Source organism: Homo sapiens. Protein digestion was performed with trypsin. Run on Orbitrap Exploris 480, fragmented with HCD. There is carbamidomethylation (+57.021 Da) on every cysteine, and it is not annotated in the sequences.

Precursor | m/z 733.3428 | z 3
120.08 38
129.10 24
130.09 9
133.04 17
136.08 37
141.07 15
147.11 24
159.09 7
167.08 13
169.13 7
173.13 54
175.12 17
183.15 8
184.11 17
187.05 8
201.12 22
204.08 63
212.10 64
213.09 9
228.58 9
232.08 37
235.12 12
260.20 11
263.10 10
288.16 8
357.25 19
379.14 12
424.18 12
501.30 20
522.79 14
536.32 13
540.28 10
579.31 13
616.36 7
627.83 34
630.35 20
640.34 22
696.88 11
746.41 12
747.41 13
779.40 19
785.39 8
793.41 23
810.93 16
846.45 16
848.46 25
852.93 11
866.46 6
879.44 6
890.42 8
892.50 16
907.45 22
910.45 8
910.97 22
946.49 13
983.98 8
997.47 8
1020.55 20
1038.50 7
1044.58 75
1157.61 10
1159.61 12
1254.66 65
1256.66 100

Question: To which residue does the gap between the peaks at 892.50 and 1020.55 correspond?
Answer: The residue mass of glutamine (Q) is 128.06, which matches the gap of 128.05.

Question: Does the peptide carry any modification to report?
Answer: No.

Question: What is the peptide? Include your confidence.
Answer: {"CAFDFATMPHQLQDTFLR": "99%"}

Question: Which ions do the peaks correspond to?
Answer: Imm-F at 120.08; a1+ at 133.04; y1+ at 175.12; a2+ at 204.08; b2+ at 232.08; b3+ at 379.14; y4+ at 536.32; y9++ at 579.31; y10++ at 627.83; y6+ at 779.40; y14++ at 852.93; y7+ at 892.50; y15++ at 910.45; y16++ at 983.98; y8+ at 1020.55; y9+ at 1157.61; y10+ at 1254.66